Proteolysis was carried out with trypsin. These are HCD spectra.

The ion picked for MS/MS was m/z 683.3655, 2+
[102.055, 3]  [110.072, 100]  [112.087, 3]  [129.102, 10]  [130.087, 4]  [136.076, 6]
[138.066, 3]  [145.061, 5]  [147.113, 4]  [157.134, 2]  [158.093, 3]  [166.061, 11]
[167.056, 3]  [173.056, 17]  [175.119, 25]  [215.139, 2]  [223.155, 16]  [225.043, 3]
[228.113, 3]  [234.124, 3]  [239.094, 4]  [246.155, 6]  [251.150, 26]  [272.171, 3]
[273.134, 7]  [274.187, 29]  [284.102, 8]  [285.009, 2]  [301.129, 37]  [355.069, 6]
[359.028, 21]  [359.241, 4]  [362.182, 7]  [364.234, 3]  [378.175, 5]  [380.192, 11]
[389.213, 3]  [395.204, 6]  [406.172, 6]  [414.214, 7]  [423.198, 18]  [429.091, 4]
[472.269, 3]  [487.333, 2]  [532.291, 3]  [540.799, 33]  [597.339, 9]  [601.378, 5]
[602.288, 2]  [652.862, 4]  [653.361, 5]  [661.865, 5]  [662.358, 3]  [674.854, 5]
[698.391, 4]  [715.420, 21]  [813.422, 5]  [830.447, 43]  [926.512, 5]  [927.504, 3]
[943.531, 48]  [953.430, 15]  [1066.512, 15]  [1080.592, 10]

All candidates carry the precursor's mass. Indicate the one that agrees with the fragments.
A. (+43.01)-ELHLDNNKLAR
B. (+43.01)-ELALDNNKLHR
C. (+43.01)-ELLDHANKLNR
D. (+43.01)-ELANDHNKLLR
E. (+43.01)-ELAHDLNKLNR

Chosen: A ((+43.01)-ELHLDNNKLAR). Counting the matched b and y ions gives 14 for A, 5 for B, 6 for C, 5 for D and 5 for E.

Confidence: 0.99
Ion assignments:
102.055,E immonium
110.072,H immonium
112.087,R-NH3 immonium
145.061,a1
158.093,y1-NH3
173.056,b1
175.119,y1
223.155,int. LH-CO
246.155,y2
251.150,int. LH
359.241,y3
364.234,int. LHL
395.204,a3
423.198,b3
472.269,y8 2+
487.333,y4
532.291,y9-NH3 2+
540.799,y9 2+
597.339,y10 2+
601.378,y5
674.854,p-NH3 2+
698.391,y6-NH3
715.420,y6
813.422,y7-NH3
830.447,y7
926.512,y8-NH3
943.531,y8
1080.592,y9